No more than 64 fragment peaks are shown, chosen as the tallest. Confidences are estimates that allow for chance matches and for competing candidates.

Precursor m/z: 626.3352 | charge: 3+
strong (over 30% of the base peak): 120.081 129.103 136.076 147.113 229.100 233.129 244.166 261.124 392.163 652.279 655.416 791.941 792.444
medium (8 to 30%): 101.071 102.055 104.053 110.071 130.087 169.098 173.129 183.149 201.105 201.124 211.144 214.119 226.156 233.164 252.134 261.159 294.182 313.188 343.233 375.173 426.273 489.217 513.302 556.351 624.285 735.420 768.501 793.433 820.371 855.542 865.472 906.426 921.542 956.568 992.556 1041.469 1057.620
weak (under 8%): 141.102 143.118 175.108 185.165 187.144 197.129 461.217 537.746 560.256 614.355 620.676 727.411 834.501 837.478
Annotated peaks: y1 at 147.113 | y2 at 244.166 | y3 at 343.233 | y5 at 556.351 | y6 at 655.416 | y7 at 768.501 | y8 at 855.542 | y9 at 956.568 | y10 at 1057.620 | b2 at 261.124 | b4 at 489.217 | b5 at 652.279 | b7 at 820.371 | y1-18 at 129.103 | y1-17 at 130.087 | y2-18 at 226.156 | a2 at 233.129 | a5 at 624.285 | internal-PA-28 at 141.102 | internal-PA at 169.098 | internal-SL-28 at 173.129 | internal-VP at 197.129 | internal-PM-28 at 201.105 | internal-SL at 201.124 | internal-VN at 214.119 | internal-PM at 229.100 | internal-VNV at 313.188 | internal-YPM at 392.163 | internal-LVNV at 426.273 | internal-PMYPA at 560.256 | Imm-M at 104.053 | Imm-Y at 136.076
Call: PYPMYPATTSLVNVVPK
Est. probability: 0.99
Molecular formula: C88H137N19O24S; Calculated monoisotopic mass: 1875.9805 Da; Intensity explained: 65%; Bond coverage: 12 of 16; Source protein: Cyclin-dependent kinase 5 (Cdk5, P49615)

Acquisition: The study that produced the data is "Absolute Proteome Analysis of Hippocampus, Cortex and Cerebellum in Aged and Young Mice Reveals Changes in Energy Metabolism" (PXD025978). Source organism: Mus musculus. The sample: strain: C57BL/10J; extract: SDS lysate, MED FASP LysC and trypsin digest. For digestion, trypsin was used. Instrument: Q Exactive HF, HCD.